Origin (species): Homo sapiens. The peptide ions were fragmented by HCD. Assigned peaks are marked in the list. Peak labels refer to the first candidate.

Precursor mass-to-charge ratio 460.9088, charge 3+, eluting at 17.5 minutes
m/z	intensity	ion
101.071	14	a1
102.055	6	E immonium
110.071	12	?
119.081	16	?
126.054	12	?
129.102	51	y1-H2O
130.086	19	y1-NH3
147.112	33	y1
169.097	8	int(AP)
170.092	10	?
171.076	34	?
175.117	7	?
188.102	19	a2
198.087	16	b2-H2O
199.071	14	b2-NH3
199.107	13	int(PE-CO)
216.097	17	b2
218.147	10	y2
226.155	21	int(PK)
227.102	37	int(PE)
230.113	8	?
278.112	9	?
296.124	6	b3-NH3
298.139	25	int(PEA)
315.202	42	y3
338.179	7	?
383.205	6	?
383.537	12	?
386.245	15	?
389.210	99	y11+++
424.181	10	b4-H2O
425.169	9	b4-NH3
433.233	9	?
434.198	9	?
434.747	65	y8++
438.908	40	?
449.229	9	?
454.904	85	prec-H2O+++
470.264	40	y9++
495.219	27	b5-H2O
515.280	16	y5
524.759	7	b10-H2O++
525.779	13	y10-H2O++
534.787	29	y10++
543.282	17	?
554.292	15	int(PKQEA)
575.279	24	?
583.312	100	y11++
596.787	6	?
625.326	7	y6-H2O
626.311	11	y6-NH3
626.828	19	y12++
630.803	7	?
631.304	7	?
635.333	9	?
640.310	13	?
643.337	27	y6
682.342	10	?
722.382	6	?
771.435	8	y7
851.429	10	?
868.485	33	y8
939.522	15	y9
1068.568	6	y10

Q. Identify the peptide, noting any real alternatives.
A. QSPEAPKQEAPAK
ID confidence: confident
Not ruled out: none